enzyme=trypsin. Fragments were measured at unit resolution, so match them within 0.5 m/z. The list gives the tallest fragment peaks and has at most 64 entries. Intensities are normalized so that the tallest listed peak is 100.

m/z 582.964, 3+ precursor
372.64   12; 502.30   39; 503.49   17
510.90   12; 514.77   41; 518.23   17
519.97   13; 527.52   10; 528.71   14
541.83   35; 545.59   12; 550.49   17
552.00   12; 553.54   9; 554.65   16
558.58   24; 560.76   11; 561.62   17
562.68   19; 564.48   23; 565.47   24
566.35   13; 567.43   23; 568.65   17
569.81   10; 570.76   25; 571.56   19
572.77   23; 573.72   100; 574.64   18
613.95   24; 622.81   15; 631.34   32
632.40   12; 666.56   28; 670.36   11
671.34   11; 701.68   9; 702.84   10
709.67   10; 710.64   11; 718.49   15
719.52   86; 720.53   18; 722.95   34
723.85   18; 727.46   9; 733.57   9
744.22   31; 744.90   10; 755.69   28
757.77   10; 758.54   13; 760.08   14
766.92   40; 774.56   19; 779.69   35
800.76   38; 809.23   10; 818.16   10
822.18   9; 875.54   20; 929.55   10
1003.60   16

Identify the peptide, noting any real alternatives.
ANM[+15.9949]ANLIQGVSEGWIK
How sure: 99%

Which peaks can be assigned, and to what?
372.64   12 ?; 502.30   39 y9++; 503.49   17 ?
510.90   12 ?; 514.77   41 b10++; 518.23   17 b5
519.97   13 ?; 527.52   10 ?; 528.71   14 ?
541.83   35 ?; 545.59   12 ?; 550.49   17 ?
552.00   12 ?; 553.54   9 ?; 554.65   16 ?
558.58   24 ?; 560.76   11 ?; 561.62   17 ?
562.68   19 ?; 564.48   23 ?; 565.47   24 ?
566.35   13 ?; 567.43   23 ?; 568.65   17 ?
569.81   10 ?; 570.76   25 ?; 571.56   19 ?
572.77   23 ?; 573.72   100 ?; 574.64   18 ?
613.95   24 ?; 622.81   15 b12++; 631.34   32 b6
632.40   12 ?; 666.56   28 ?; 670.36   11 ?
671.34   11 ?; 701.68   9 ?; 702.84   10 ?
709.67   10 ?; 710.64   11 ?; 718.49   15 ?
719.52   86 y6; 720.53   18 y6 M+1; 722.95   34 ?
723.85   18 ?; 727.46   9 ?; 733.57   9 ?
744.22   31 b14++ or b7; 744.90   10 ?; 755.69   28 ?
757.77   10 ?; 758.54   13 ?; 760.08   14 ?
766.92   40 ?; 774.56   19 ?; 779.69   35 ?
800.76   38 b15++; 809.23   10 ?; 818.16   10 ?
822.18   9 ?; 875.54   20 y8; 929.55   10 b9
1003.60   16 y9

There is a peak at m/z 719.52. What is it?
The peak at m/z 719.52 is assigned to y6, which represents the last 6 residues (SEGWIK), charge 1+.

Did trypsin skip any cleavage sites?
Count: 0.

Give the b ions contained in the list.
b5, b6, b9, b10, b12 and b15.